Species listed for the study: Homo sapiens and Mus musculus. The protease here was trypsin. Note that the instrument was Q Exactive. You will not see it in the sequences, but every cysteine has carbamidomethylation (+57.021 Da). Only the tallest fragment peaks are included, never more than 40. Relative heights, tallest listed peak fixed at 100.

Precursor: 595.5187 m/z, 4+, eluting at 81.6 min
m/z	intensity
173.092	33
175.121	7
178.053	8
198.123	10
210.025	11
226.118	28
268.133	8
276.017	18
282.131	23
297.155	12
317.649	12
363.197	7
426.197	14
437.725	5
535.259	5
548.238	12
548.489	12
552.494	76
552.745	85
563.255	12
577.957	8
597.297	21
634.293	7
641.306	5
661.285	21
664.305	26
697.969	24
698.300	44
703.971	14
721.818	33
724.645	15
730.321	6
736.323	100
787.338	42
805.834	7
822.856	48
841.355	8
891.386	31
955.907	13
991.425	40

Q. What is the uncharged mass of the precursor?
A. 2378.046 Da, which is the difference m/z − 1.00728 multiplied by 4.

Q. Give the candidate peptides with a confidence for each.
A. TAPQAEHAMDCVRAEDAYTSR
Confidence in the match: 99%

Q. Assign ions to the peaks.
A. {"b2+": 173.09, "y1+": 175.12, "PQ-CO internal": 198.12, "PQ internal": 226.12, "APQ internal": 297.16, "y3+": 363.20, "PQAE internal": 426.20, "y19++++": 552.49, "y19++++ isotope": 552.75, "PQAEH internal": 563.26, "y5+": 597.30, "PQAEHA internal": 634.29, "y17+++": 661.29, "y11++": 664.31, "y18+++": 703.97, "y12++": 721.82, "y19+++": 736.32, "y13++": 787.34, "y14++": 822.86, "y15++": 891.39, "y16++": 955.91, "y17++": 991.43}